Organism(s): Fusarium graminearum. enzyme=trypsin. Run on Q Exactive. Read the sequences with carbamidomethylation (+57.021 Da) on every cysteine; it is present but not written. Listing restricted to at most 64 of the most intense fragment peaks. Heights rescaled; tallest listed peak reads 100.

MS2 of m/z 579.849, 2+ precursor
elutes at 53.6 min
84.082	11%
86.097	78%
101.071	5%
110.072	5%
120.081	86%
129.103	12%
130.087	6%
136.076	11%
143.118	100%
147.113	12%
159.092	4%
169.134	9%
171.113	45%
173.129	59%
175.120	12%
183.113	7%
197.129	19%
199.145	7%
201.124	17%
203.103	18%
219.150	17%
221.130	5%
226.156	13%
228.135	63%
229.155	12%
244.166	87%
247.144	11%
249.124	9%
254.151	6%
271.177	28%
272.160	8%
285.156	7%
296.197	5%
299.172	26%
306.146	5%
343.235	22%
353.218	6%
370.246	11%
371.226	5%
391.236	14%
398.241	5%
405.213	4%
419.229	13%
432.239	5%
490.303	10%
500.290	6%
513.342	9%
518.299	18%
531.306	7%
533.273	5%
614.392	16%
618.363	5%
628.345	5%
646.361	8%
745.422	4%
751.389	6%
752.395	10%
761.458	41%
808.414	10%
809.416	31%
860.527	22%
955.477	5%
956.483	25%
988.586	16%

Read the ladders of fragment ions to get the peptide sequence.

Neutral mass 1157.683 Da (precursor m/z 579.849, 2+).

y series | from C-terminus | start H2O + H+ (19.018):
y1 147.113: +128.095 = K
y2 244.166: +97.053 = P
y3 343.235: +99.069 = V
y5 513.342: +170.107 = perhaps A + V, or G + L/I (order unknown)
y6 614.392: +101.050 = T
y7 761.458: +147.066 = F
y8 860.527: +99.069 = V
y? 988.586: +128.059 = perhaps Q, or A + G (order unknown)
Whole peptide (MH+) minus the last y ion: 170.10 = perhaps A + V, or G + L/I (order unknown)

From a start of one proton (1.007), the b ions read from the N-terminal end:
b2 171.113: +170.106 = perhaps A + V, or G + L/I (order unknown)
b3 228.135: +57.022 = G
b4 299.172: +71.037 = A
b5 398.241: +99.069 = V
b7 646.361: +248.120 = perhaps F + T (order unknown)

Partial sequence: [170.106]GAVFT[170.107]VPK.

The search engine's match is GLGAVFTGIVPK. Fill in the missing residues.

The gap of 170.106 is GL, calculated 170.106.
The gap of 170.107 is GI, calculated 170.106.
Its calculated mass is 1157.681 Da, and the precursor gives 1157.683.

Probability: 99%
Peak labels: 143.118 is a2+ | 244.166 is y2+ | 120.081 is imm. F | 86.097 is imm. L/I | 228.135 is b3+ | 171.113 is b2+ | 761.458 is y7+ | 271.177 is a4+ | 299.172 is b4+ | 343.235 is y3+ | 860.527 is y8+ | 197.129 is internal VP | 219.150 is internal VF-CO | 988.586 is y10+ | 614.392 is y6+ | 226.156 is y2-H2O+ | 419.229 is internal AVFT | 129.103 is y1-H2O+ | 147.113 is y1+ | 247.144 is internal VF | 370.246 is a5+ | 84.082 is imm. K-NH3 | 249.124 is internal FT | 513.342 is y5+ | 169.134 is internal VP-CO | 272.160 is internal TGI | 646.361 is b7+ | 254.151 is internal TGI-H2O | 130.087 is y1-NH3+ | 628.345 is b7-H2O+ | 306.146 is internal FTG | 398.241 is b5+ | 221.130 is internal FT-CO | 618.363 is a7+ | 405.213 is internal VFTG